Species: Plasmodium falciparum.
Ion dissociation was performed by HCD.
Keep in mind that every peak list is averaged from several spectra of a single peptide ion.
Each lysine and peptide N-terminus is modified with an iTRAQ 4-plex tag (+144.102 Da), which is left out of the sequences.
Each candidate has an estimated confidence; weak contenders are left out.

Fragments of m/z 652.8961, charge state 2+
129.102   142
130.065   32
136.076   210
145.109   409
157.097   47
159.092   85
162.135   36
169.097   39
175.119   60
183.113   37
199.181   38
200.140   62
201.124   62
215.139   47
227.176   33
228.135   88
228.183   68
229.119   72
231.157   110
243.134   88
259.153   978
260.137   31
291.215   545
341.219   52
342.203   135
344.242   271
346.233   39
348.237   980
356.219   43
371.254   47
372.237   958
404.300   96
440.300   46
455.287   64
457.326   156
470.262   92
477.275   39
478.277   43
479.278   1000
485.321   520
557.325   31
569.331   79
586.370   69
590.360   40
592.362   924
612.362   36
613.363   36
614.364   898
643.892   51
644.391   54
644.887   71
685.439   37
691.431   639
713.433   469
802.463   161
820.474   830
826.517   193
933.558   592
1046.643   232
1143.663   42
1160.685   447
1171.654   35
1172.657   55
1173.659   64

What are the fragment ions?
145.109: tag ion | 199.181: II-CO internal | 201.124: EV-CO internal | 215.139: IE-CO internal | 227.176: II internal | 229.119: EV internal | 231.157: a1 | 243.134: IE internal | 259.153: b1 | 291.215: y1 | 342.203: IEV internal | 344.242: a2 | 348.237: y2 | 356.219: IIE internal | 372.237: b2 | 455.287: IIEV internal | 457.326: a3 | 479.278: y3 | 485.321: b3 | 586.370: a4 | 592.362: y4 | 614.364: b4 | 643.892: prec-H2O 2+ | 644.391: prec-NH3 2+ | 644.887: prec-NH3 2+ isotope | 685.439: a5 | 691.431: y5 | 713.433: b5 | 802.463: y6-H2O | 820.474: y6 | 826.517: b6 | 933.558: y7 | 1046.643: y8

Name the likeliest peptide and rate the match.
NIIEVLMGK
Estimated confidence: confident, 99%
Other possibilities: -

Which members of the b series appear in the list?
b1, b2, b3, b4, b5 and b6.

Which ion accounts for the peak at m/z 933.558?
Ion: y7. m/z: 933.558. Corresponds to the last 7 residues (IEVLMGK), charge 1+.